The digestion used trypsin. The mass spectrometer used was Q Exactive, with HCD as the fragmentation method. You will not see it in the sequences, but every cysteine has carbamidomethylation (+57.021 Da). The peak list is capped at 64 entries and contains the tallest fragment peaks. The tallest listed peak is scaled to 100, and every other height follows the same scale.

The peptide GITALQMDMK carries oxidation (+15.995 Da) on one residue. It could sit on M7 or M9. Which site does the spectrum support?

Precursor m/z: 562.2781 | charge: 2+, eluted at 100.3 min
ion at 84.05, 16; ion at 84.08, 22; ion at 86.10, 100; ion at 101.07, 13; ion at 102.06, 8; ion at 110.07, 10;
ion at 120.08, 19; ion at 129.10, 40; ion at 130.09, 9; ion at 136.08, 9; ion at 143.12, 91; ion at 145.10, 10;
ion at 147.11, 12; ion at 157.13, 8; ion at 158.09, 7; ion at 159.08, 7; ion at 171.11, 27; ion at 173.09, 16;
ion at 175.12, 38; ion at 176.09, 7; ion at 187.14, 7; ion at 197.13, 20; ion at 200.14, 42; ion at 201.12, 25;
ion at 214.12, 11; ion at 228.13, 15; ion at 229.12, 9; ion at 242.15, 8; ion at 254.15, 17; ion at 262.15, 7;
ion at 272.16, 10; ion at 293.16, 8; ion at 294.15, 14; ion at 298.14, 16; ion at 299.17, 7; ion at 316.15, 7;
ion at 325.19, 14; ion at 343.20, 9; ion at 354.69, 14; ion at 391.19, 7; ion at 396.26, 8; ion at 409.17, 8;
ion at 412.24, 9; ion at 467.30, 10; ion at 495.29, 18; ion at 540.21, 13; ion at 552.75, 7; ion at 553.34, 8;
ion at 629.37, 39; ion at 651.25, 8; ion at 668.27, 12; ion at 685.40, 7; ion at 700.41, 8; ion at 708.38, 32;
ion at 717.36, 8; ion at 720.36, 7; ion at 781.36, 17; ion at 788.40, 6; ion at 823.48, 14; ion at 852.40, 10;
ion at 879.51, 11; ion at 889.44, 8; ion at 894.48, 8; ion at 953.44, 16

When tested against y2 at 294.15 and y3 at 409.17, the placement at M9 holds and the placement at M7 does not. So it is M9: GITALQMDM(ox)K.

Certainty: 0.99
Fragment matches: 84.05 imm. Q-NH3, 84.08 imm. K-NH3, 86.10 imm. L/I, 101.07 imm. Q, 129.10 y1-H2O, 130.09 y1-NH3, 143.12 a2, 147.11 y1, 171.11 b2, 254.15 b3-H2O, 272.16 b3, 294.15 y2, 325.19 b4-H2O, 343.20 b4, 391.19 y6 2+, 409.17 y3, 540.21 y4, 651.25 y5-NH3, 668.27 y5, 717.36 y6-CH4SO, 781.36 y6, 788.40 y7-CH4SO, 852.40 y7, 889.44 y8-CH4SO, 953.44 y8